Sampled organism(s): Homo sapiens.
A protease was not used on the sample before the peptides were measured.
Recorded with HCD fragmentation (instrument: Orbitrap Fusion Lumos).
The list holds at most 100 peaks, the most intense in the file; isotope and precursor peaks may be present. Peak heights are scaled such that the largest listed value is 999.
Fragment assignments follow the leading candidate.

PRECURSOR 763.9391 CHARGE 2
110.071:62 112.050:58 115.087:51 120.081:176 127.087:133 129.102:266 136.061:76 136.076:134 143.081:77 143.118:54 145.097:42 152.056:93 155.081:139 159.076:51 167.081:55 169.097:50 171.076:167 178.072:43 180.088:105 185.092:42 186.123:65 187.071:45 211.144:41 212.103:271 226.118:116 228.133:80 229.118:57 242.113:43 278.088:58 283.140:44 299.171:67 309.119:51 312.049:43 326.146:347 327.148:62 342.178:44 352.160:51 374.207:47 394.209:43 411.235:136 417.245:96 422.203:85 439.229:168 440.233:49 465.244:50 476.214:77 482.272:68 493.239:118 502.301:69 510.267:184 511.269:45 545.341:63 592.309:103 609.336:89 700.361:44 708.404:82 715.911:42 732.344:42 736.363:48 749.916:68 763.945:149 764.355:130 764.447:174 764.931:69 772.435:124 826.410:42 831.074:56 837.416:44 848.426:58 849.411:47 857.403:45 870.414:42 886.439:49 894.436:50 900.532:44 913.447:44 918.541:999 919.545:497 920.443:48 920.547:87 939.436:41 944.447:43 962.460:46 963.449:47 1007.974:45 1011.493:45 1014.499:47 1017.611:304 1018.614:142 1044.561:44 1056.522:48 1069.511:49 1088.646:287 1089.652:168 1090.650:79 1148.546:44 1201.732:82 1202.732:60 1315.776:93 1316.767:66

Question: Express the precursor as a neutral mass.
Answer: Taking the proton mass 1.00728 off the m/z and then multiplying by 2 gives 1525.864 Da.

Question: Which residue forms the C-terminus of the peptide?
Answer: Lysine, written K.

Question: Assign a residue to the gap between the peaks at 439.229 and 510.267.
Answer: The spacing of 71.038 matches alanine (A), whose residue mass is 71.037.

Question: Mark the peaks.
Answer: 417.25: y4; 545.34: y5; 708.40: y6; 918.54: y8; 1017.61: y9; 1088.65: y10; 1201.73: y11; 1315.78: y12; 212.10: b2; 326.15: b3; 439.23: b4; 510.27: b5; 609.34: b6; 129.10: y1-18; 309.12: b3-17; 422.20: b4-17; 493.24: b5-17; 592.31: b6-17; 411.24: a4; 482.27: a5; 211.14: int PL; 228.13: int NL; 299.17: int NLA; 342.18: int NNL; 374.21: int PLY; 502.30: int PLYK; 136.08: Imm-Y; 327.15: b3 M+1; 440.23: b4 M+1; 511.27: b5 M+1; 919.55: y8 M+1; 920.55: y8 M+2; 1018.61: y9 M+1; 1089.65: y10 M+1; 1090.65: y10 M+2; 1202.73: y11 M+1

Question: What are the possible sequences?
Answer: PNNLAVPLYKNGVK
Match confidence: confident

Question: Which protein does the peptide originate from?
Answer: Carbamoyl-phosphate synthase [ammonia], mitochondrial (CPS1, P31327), residues 1061 to 1074.

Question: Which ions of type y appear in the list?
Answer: y4, y5, y6, y8, y9, y10, y11 and y12.

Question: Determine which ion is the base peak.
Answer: The peak at m/z 918.541 is the ion y8, which here means the last 8 residues (PLYKNGVK), charge 1+.

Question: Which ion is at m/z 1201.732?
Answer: The ion at m/z 1201.732 is y11, corresponding to the last 11 residues (LAVPLYKNGVK), charge 1+.